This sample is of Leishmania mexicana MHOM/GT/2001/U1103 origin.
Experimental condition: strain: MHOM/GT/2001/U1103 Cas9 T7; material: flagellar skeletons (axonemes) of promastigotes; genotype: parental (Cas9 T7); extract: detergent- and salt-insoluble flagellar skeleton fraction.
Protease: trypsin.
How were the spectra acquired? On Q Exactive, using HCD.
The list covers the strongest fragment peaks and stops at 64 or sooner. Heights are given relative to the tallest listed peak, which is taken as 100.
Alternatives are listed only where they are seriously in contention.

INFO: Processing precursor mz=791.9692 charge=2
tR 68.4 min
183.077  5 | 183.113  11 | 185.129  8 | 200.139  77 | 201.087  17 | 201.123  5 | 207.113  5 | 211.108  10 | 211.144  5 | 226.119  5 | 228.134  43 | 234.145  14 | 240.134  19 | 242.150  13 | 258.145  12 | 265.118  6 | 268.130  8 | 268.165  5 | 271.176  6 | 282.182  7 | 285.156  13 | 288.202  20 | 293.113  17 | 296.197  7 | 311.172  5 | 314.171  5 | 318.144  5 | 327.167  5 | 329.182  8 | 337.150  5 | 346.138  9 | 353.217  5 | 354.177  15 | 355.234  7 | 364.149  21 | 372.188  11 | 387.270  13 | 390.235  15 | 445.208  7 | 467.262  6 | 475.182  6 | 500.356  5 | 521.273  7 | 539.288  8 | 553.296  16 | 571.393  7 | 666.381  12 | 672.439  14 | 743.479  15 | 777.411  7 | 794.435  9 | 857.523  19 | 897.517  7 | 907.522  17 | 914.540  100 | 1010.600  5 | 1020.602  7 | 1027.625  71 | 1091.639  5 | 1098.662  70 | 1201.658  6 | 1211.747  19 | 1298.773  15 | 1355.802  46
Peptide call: NIGSLALGNATAIVLR
Certainty: confident, 99%
Could also be: none
Modifications: none
Elemental formula: C69H123N21O21
Calculated mass: 1581.9202 Da
Share of listed intensity explained: 72%
Bond coverage: 13 of 15
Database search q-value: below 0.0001
Taxon: Leishmania mexicana
Observed mass: 1581.924 Da
Assignments: 288.202 = y2, 387.270 = y3, 500.356 = y4, 571.393 = y5, 672.439 = y6, 743.479 = y7, 857.523 = y8, 914.540 = y9, 1027.625 = y10, 1098.662 = y11, 1211.747 = y12, 1298.773 = y13, 1355.802 = y14, 228.134 = b2, 285.156 = b3, 372.188 = b4, 271.176 = y2-NH3, 897.517 = y9-NH3, 1010.600 = y10-NH3, 211.108 = b2-NH3, 268.130 = b3-NH3, 354.177 = b4-H2O, 467.262 = b5-H2O, 200.139 = a2, 183.113 = SL-H2O internal, 185.129 = LA internal, 201.123 = SL internal, 240.134 = IGS-H2O internal, 242.150 = ALG internal, 258.145 = IGS internal, 329.182 = GSLA internal, 355.234 = LALG internal